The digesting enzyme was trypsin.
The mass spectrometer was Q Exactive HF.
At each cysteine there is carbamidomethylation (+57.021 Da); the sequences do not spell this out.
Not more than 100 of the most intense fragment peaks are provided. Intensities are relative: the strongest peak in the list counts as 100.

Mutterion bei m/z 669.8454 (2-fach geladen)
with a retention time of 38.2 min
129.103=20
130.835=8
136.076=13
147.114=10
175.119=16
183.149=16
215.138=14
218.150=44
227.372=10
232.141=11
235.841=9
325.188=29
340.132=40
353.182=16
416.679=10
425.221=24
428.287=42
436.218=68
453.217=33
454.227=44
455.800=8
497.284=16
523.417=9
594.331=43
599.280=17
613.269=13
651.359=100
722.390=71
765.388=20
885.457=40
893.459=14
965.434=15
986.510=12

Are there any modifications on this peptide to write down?
Yes, as follows: cyclisation to pyroglutamate on the N-terminus.

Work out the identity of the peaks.
175.119 [y1], 232.141 [y2], 497.284 [y5], 594.331 [y6], 651.359 [y7], 722.390 [y8], 885.457 [y9], 986.510 [y10], 353.182 [b4], 454.227 [b5], 436.218 [b5-H2O], 599.280 [b6-H2O], 325.188 [a4], 215.138 [int(LT)], 136.076 [imm. Y]

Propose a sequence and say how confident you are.
[Gln->pyro-Glu]-QAGLTYAGPPPAGR
Assignment confidence: 99%

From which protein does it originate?
Cysteine-rich tail protein 1 (CYSRT1, A8MQ03), residues 97 to 110.

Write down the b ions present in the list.
b4 and b5.

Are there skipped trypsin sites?
Missed cleavages: none.

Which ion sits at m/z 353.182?
mz=353.182; ion=b4; description=the first 4 residues (QAGL), charge 1+